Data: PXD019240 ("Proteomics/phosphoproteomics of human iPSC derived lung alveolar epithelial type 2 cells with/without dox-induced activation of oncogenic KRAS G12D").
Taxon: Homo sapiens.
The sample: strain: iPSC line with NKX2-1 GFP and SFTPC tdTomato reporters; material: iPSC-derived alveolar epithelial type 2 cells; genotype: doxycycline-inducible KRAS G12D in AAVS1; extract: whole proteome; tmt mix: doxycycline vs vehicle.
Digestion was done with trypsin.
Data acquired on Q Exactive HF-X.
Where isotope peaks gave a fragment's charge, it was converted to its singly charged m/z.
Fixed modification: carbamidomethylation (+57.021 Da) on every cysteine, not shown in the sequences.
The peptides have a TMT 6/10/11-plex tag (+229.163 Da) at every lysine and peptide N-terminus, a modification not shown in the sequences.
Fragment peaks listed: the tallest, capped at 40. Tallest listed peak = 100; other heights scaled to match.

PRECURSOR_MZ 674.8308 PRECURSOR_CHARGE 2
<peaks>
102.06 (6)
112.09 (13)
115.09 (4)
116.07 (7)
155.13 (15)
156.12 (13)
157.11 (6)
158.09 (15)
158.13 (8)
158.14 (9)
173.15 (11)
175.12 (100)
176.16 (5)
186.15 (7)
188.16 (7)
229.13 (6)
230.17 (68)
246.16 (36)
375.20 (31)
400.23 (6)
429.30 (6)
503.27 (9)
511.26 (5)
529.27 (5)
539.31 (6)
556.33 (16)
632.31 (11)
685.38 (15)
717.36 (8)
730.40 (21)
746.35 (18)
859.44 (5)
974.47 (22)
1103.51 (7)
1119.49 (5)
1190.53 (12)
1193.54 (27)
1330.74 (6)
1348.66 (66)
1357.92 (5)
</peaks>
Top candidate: GSEENLDEAR, probability 99%
Elemental formula: C51[13C]4H90N15[15N]O23; Calculated monoisotopic mass: 1347.6469 Da; Protein match: Alpha-adducin (ADD1, P35611); Protein positions: 585-594; Measured neutral mass: 1347.647 Da
Explained peaks: 175.12 y1 +R; 246.16 y2 +A; 375.20 y3 +E; 717.36 y6 +NLD; 503.27 b3 +GSE; 632.31 b4 +E; 746.35 b5 +N; 859.44 b6 +L; 974.47 b7 +D; 1103.51 b8 +E; 157.11 y1-H2O; 158.09 y1-NH3; 229.13 y2-NH3; 1348.66 precursor; 102.06 immonium E; 112.09 immonium R-NH3; 230.17 whole tag